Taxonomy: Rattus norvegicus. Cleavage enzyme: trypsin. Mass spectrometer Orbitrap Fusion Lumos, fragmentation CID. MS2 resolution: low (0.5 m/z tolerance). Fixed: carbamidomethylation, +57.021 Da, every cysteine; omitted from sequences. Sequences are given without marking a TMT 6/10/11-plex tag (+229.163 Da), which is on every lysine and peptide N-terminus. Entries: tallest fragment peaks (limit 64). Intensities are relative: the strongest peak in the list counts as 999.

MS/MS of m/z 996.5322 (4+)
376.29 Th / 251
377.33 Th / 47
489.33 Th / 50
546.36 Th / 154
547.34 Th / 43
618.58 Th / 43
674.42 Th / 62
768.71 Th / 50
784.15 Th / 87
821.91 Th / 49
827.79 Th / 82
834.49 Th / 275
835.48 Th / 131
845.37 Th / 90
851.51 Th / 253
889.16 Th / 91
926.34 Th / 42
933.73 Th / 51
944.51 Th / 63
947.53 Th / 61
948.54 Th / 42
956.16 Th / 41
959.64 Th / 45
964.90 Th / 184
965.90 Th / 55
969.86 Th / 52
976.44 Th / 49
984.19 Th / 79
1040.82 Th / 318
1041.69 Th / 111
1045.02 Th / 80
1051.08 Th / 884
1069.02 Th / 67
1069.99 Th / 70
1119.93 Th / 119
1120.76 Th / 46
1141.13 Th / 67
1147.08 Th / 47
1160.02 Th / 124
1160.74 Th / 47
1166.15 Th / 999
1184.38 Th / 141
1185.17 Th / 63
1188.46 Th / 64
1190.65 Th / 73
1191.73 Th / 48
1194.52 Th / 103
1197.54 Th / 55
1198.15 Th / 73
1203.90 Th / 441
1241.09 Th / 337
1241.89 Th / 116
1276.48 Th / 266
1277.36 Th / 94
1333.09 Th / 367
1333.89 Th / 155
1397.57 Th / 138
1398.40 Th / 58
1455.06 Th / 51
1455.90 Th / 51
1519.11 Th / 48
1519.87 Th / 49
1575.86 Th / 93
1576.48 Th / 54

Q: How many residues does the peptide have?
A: The peptide is 29 residues long.

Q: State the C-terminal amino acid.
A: Lysine, i.e. K.

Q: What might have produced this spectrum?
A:
- GLTFTEKWNTDNTLGTEIAIEDQICQGLK: very high

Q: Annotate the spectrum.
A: y1 376.29, y1 13C 377.33, y2 489.33, y3 546.36, y3 13C 547.34, b7 2+ 618.58, y4 674.42, b9 2+ 768.71, y5 834.49, y5 13C 835.48, b12 2+ 933.73, y6 947.53, y6 13C 948.54, b13 2+ 984.19, b14 2+ 1040.82, b15 2+ 1069.02, b16 2+ 1119.93, b17 2+ 1184.38, y8 1190.65, y8 13C 1191.73, b18 2+ 1241.09, b19 2+ 1276.48, b20 2+ 1333.09, b21 2+ 1397.57, b22 2+ 1455.06

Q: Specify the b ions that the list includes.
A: b7, b9, b12, b13, b14, b15, b16, b17, b18, b19, b20, b21 and b22.